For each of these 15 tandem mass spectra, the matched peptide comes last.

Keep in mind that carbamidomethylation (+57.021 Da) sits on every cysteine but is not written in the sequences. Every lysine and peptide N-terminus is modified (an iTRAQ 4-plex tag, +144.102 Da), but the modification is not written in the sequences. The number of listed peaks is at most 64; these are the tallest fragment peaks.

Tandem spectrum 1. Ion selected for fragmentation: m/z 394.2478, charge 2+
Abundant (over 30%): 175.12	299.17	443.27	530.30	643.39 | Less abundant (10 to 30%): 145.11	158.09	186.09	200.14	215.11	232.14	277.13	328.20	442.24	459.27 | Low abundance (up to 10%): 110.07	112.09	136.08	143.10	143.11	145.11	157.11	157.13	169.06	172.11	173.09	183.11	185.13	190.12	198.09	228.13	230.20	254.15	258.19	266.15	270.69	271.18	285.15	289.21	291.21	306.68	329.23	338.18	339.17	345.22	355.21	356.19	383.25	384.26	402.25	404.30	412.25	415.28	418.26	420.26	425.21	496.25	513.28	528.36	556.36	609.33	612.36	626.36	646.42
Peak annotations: 175.12 -> y1 | 345.22 -> y3 | 402.25 -> y4 | 459.27 -> y5 | 530.30 -> y6 | 258.19 -> b1 | 329.23 -> b2 | 443.27 -> b4 | 157.11 -> y1-H2O | 158.09 -> y1-NH3 | 328.20 -> y3-NH3 | 442.24 -> y5-NH3 | 513.28 -> y6-NH3 | 230.20 -> a1 | 415.28 -> a4 | 186.09 -> internal AGG | 228.13 -> internal GAV | 285.15 -> internal GGAV | 112.09 -> imm R-NH3 | 145.11 -> tag ion
Match: IAGGAVR - highly likely

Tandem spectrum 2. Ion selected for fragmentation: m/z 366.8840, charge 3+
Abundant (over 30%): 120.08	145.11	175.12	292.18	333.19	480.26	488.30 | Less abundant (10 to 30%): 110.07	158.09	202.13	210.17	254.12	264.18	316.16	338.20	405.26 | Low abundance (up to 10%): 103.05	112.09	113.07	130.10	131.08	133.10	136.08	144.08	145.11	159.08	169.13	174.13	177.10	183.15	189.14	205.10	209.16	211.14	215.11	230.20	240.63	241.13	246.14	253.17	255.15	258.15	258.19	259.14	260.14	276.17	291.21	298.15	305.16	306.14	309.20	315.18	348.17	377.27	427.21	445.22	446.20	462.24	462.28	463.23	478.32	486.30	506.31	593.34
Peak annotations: 175.12 -> y1 | 276.17 -> y2 | 333.19 -> y3 | 480.26 -> y4 | 240.63 -> y4++ | 593.34 -> y5 | 292.18 -> b1 | 405.26 -> b2 | 506.31 -> b3 | 158.09 -> y1-NH3 | 258.15 -> y2-H2O | 259.14 -> y2-NH3 | 315.18 -> y3-H2O | 316.16 -> y3-NH3 | 462.24 -> y4-H2O | 463.23 -> y4-NH3 | 488.30 -> b3-H2O | 264.18 -> a1 | 377.27 -> a2 | 478.32 -> a3 | 131.08 -> internal GT-CO | 159.08 -> internal GT | 177.10 -> internal FG-CO | 205.10 -> internal FG | 306.14 -> internal FGT | 112.09 -> imm R-NH3 | 120.08 -> imm F | 145.11 -> tag ion
Match: FITIFGTR - almost certain

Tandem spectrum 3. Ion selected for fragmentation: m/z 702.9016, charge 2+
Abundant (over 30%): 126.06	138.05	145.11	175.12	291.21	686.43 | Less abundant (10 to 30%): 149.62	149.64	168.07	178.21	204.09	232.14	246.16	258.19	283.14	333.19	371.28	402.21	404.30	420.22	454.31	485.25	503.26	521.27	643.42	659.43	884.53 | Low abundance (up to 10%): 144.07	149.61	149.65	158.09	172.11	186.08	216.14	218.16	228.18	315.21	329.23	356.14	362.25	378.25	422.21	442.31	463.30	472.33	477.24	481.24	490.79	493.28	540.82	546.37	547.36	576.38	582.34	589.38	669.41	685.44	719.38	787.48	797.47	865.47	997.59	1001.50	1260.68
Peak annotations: 291.21 -> y1 | 404.30 -> y2 | 589.38 -> y4 | 686.43 -> y5 | 787.48 -> y6 | 884.53 -> y7 | 246.16 -> b1 | 333.19 -> b2 | 420.22 -> b3 | 521.27 -> b4 | 719.38 -> b6 | 1001.50 -> b9 | 669.41 -> y5-NH3 | 402.21 -> b3-H2O | 503.26 -> b4-H2O | 218.16 -> a1 | 493.28 -> a4 | 283.14 -> internal PGQ | 481.24 -> internal PTPGQ | 145.11 -> tag ion
Match: TSSTPTPGQLK - almost certain

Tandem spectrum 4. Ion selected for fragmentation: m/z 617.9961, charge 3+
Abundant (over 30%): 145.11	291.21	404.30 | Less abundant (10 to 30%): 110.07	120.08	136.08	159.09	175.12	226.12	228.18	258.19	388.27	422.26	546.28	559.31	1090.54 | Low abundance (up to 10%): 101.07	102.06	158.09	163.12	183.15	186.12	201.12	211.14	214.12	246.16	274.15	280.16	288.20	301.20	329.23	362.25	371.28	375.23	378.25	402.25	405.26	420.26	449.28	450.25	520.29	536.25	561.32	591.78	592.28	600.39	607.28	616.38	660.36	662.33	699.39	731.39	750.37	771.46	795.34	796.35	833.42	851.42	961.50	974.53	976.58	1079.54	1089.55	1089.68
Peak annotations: 291.21 -> y1 | 422.26 -> y2 | 559.31 -> y3 | 280.16 -> y3++ | 660.36 -> y4 | 520.29 -> b3 | 750.37 -> b5 | 851.42 -> b6 | 1079.54 -> b8 | 833.42 -> b6-H2O | 102.06 -> imm E | 110.07 -> imm H | 120.08 -> imm F | 145.11 -> tag ion
Match: VEFTETLDITHMK - almost certain

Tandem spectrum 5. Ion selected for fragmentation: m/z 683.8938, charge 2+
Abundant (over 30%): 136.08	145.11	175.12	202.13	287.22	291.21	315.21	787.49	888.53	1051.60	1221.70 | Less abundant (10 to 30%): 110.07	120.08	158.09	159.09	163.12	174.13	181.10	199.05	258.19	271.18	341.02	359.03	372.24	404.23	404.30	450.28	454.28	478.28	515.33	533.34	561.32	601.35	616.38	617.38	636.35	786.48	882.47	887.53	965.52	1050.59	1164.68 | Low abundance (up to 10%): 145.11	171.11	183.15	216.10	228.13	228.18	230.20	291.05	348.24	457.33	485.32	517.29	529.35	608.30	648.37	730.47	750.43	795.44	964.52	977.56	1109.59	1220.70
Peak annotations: 291.21 -> y1 | 404.30 -> y2 | 533.34 -> y3 | 648.37 -> y4 | 795.44 -> y5 | 882.47 -> y6 | 1109.59 -> y8 | 258.19 -> b1 | 372.24 -> b2 | 485.32 -> b3 | 515.33 -> y3-H2O | 230.20 -> a1 | 457.33 -> a3 | 120.08 -> imm F | 145.11 -> tag ion
Match: INISFDELK - almost certain

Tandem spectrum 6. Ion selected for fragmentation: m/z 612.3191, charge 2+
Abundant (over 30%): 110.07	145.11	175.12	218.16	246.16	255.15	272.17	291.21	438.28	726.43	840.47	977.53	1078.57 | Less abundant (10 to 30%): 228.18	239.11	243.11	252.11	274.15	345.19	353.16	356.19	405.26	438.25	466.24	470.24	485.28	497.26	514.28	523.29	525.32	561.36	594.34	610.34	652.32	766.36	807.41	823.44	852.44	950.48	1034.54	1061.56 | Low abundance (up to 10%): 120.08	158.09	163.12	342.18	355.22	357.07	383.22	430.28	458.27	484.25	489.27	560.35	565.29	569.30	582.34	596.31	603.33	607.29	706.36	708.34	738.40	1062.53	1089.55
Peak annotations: 291.21 -> y1 | 405.26 -> y2 | 565.29 -> y3 | 652.32 -> y4 | 766.36 -> y5 | 950.48 -> y7 | 274.15 -> b1 | 345.19 -> b2 | 458.27 -> b3 | 246.16 -> a1 | 430.28 -> a3 | 145.11 -> tag ion
Match: EALNSCNK - almost certain

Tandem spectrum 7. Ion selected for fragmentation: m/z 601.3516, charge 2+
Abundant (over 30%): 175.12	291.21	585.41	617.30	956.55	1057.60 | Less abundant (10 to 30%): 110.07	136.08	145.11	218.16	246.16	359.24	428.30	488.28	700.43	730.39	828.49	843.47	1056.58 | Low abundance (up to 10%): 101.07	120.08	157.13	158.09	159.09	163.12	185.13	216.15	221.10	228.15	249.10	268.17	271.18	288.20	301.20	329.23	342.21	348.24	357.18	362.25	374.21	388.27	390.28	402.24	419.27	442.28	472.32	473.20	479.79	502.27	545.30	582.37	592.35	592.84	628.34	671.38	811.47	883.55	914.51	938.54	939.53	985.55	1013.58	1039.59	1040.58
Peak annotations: 175.12 -> y1 | 288.20 -> y2 | 359.24 -> y3 | 472.32 -> y4 | 585.41 -> y5 | 700.43 -> y6 | 828.49 -> y7 | 956.55 -> y8 | 246.16 -> b1 | 374.21 -> b2 | 502.27 -> b3 | 617.30 -> b4 | 730.39 -> b5 | 843.47 -> b6 | 914.51 -> b7 | 158.09 -> y1-NH3 | 271.18 -> y2-NH3 | 342.21 -> y3-NH3 | 811.47 -> y7-NH3 | 938.54 -> y8-H2O | 939.53 -> y8-NH3 | 218.16 -> a1 | 592.35 -> p-H2O++ | 592.84 -> p-NH3++ | 157.13 -> internal LA-CO | 185.13 -> internal LA | 357.18 -> internal QDI | 101.07 -> imm Q | 145.11 -> tag ion
Match: TQQDILALR - almost certain

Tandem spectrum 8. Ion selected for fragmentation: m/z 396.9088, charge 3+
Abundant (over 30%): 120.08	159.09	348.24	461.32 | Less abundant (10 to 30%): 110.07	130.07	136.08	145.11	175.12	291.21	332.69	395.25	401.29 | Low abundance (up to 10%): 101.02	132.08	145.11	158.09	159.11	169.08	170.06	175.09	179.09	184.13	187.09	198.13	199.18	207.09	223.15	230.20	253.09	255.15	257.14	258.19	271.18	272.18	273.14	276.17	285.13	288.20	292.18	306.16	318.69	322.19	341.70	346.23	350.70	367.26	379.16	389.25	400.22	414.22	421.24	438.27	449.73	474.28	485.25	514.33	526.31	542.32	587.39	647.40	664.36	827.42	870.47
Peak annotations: 291.21 -> y1 | 348.24 -> y2 | 461.32 -> y3 | 647.40 -> y4 | 258.19 -> b1 | 395.25 -> b2 | 198.13 -> b2++ | 542.32 -> b3 | 421.24 -> b5++ | 230.20 -> a1 | 367.26 -> a2 | 514.33 -> a3 | 257.14 -> internal HF-CO | 285.13 -> internal HF | 110.07 -> imm H | 120.08 -> imm F | 159.09 -> imm W | 145.11 -> tag ion
Match: LHFWLGK - almost certain

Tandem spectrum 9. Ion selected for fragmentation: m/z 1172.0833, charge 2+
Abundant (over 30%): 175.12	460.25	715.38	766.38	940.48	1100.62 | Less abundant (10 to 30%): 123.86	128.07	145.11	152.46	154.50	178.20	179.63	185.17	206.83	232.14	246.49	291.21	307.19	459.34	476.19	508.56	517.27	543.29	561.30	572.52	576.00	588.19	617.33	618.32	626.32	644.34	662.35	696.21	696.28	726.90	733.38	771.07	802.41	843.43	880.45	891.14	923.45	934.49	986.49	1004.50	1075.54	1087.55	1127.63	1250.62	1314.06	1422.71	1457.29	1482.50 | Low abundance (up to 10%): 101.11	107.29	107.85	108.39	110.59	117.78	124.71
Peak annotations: 175.12 -> y1 | 517.27 -> y4 | 618.32 -> y5 | 843.43 -> y8 | 940.48 -> y9 | 1087.55 -> y10 | 1250.62 -> y11 | 1422.71 -> y13 | 232.14 -> b1 | 460.25 -> b3 | 561.30 -> b4 | 662.35 -> b5 | 733.38 -> b6 | 923.45 -> y9-NH3 | 543.29 -> b4-H2O | 644.34 -> b5-H2O | 715.38 -> b6-H2O | 802.41 -> b7-H2O | 1004.50 -> b9-H2O | 1075.54 -> b10-H2O | 145.11 -> tag ion
Match: SLDTTASTTAYFPPGATLNDR - almost certain

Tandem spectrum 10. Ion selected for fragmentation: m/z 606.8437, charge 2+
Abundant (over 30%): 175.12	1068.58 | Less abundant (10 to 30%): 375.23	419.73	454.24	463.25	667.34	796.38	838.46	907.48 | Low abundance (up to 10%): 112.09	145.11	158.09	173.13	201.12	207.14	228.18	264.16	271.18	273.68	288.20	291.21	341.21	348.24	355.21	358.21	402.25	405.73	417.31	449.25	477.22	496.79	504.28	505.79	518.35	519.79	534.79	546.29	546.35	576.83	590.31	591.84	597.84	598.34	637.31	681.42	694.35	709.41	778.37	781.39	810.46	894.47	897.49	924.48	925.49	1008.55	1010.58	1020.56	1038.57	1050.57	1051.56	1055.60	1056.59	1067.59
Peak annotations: 175.12 -> y1 | 288.20 -> y2 | 375.23 -> y3 | 504.28 -> y4 | 667.34 -> y5 | 796.38 -> y6 | 417.31 -> b1 | 546.35 -> b2 | 709.41 -> b3 | 838.46 -> b4 | 419.73 -> b4++ | 925.49 -> b5 | 463.25 -> b5++ | 1038.57 -> b6 | 519.79 -> b6++ | 158.09 -> y1-NH3 | 271.18 -> y2-NH3 | 358.21 -> y3-NH3 | 778.37 -> y6-H2O | 907.48 -> b5-H2O | 454.24 -> b5-H2O++ | 1020.56 -> b6-H2O | 518.35 -> a2 | 681.42 -> a3 | 810.46 -> a4 | 897.49 -> a5 | 1010.58 -> a6 | 597.84 -> p-H2O++ | 598.34 -> p-NH3++ | 173.13 -> internal SL-CO | 201.12 -> internal SL | 112.09 -> imm R-NH3 | 145.11 -> tag ion
Match: KEYESLR - almost certain

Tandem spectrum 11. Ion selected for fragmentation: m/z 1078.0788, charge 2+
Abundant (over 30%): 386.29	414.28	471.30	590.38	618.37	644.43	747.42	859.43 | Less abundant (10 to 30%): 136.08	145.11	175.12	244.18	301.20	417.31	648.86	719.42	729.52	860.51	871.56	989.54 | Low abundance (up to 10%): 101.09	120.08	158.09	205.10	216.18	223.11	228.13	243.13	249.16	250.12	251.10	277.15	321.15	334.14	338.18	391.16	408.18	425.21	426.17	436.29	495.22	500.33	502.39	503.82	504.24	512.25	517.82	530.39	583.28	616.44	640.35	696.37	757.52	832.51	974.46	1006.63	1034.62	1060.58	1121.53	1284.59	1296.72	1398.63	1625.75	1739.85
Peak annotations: 175.12 -> y1 | 338.18 -> y2 | 425.21 -> y3 | 512.25 -> y4 | 583.28 -> y5 | 696.37 -> y6 | 859.43 -> y7 | 974.46 -> y8 | 1121.53 -> y9 | 1284.59 -> y10 | 1398.63 -> y11 | 1625.75 -> y13 | 417.31 -> b1 | 530.39 -> b2 | 644.43 -> b3 | 757.52 -> b4 | 871.56 -> b5 | 1034.62 -> b6 | 1296.72 -> b8 | 648.86 -> b8++ | 158.09 -> y1-NH3 | 321.15 -> y2-NH3 | 408.18 -> y3-NH3 | 495.22 -> y4-NH3 | 640.35 -> b8-NH3++ | 502.39 -> a2 | 616.44 -> a3 | 729.52 -> a4 | 1006.63 -> a6 | 426.17 -> internal YFD | 120.08 -> imm F | 136.08 -> imm Y | 145.11 -> tag ion
Match: KLNINYFDYLASSYR - almost certain

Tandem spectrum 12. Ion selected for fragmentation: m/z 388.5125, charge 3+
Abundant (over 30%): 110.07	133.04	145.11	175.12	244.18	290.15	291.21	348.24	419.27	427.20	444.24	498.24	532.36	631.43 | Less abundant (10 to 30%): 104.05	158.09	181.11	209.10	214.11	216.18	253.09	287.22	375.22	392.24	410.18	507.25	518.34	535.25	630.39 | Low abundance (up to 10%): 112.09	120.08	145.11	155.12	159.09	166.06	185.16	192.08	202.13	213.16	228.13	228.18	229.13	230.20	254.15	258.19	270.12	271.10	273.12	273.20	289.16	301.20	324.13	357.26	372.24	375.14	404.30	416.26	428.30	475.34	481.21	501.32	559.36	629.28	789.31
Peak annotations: 175.12 -> y1 | 290.15 -> y2 | 427.20 -> y3 | 214.11 -> y3++ | 498.24 -> y4 | 629.28 -> y5 | 789.31 -> y6 | 244.18 -> b1 | 375.22 -> b2 | 535.25 -> b3 | 158.09 -> y1-NH3 | 273.12 -> y2-NH3 | 410.18 -> y3-NH3 | 481.21 -> y4-NH3 | 216.18 -> a1 | 507.25 -> a3 | 181.11 -> internal AH-CO | 209.10 -> internal AH | 253.09 -> internal HD | 324.13 -> internal AHD | 104.05 -> imm M | 110.07 -> imm H | 112.09 -> imm R-NH3 | 133.04 -> imm C(cam) | 145.11 -> tag ion
Match: VMCMAHDR - almost certain

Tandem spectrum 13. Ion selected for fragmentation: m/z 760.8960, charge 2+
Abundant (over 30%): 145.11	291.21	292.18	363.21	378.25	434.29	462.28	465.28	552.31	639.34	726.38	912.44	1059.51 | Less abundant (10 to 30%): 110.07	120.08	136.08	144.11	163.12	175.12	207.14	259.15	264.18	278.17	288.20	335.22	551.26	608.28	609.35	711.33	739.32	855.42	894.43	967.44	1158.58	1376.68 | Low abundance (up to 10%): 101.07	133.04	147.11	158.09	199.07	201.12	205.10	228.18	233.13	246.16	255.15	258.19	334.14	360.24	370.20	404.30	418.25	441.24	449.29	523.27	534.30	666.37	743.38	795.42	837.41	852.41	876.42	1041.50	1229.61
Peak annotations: 291.21 -> y1 | 378.25 -> y2 | 465.28 -> y3 | 552.31 -> y4 | 639.34 -> y5 | 726.38 -> y6 | 855.42 -> y7 | 912.44 -> y8 | 1059.51 -> y9 | 1158.58 -> y10 | 1229.61 -> y11 | 292.18 -> b1 | 363.21 -> b2 | 462.28 -> b3 | 609.35 -> b4 | 666.37 -> b5 | 795.42 -> b6 | 360.24 -> y2-H2O | 534.30 -> y4-H2O | 837.41 -> y7-H2O | 894.43 -> y8-H2O | 1041.50 -> y9-H2O | 264.18 -> a1 | 335.22 -> a2 | 434.29 -> a3 | 205.10 -> internal FG | 334.14 -> internal FGE | 120.08 -> imm F | 145.11 -> tag ion
Match: FAVFGESSSSSK - almost certain

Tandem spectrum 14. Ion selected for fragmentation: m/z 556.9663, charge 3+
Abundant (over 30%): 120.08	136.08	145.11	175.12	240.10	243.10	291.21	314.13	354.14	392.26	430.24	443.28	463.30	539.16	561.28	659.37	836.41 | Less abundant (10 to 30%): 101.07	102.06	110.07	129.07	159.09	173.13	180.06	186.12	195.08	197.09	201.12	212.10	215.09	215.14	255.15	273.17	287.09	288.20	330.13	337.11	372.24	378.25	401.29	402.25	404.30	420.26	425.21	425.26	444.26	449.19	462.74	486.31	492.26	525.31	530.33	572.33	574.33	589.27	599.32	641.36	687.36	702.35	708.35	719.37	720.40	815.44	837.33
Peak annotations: 291.21 -> y1 | 392.26 -> y2 | 463.30 -> y3 | 720.40 -> y5 | 430.24 -> b3 | 561.28 -> b4 | 708.35 -> b5 | 836.41 -> b6 | 574.33 -> y4-NH3 | 402.25 -> a3 | 101.07 -> imm Q | 102.06 -> imm E | 120.08 -> imm F | 145.11 -> tag ion
Match: EGVMFQIEQATK - almost certain

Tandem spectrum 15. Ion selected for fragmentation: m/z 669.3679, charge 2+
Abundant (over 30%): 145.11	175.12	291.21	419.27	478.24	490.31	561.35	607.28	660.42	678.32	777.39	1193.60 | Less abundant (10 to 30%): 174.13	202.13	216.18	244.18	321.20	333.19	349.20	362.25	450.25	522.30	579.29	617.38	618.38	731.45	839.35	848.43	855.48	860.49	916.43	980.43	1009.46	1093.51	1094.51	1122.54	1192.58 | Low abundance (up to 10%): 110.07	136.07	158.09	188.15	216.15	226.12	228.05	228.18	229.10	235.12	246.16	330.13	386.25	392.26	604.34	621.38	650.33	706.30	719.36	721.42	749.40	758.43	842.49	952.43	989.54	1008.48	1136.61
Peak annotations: 291.21 -> y1 | 362.25 -> y2 | 419.27 -> y3 | 490.31 -> y4 | 561.35 -> y5 | 660.42 -> y6 | 731.45 -> y7 | 860.49 -> y8 | 989.54 -> y9 | 1136.61 -> y10 | 202.13 -> b1 | 349.20 -> b2 | 478.24 -> b3 | 607.28 -> b4 | 678.32 -> b5 | 777.39 -> b6 | 848.43 -> b7 | 842.49 -> y8-H2O | 174.13 -> a1 | 321.20 -> a2 | 450.25 -> a3 | 579.29 -> a4 | 650.33 -> a5 | 749.40 -> a6 | 330.13 -> internal EEA | 145.11 -> tag ion
Match: GFEEAVAAGAK - almost certain

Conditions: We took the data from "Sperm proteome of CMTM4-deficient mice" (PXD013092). Organism of origin: Mus musculus. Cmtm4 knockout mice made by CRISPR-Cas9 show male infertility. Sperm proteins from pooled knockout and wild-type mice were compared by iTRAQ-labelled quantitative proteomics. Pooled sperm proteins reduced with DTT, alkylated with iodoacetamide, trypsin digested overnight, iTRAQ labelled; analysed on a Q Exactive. Proteolytic enzyme: trypsin. The instrument was Q Exactive.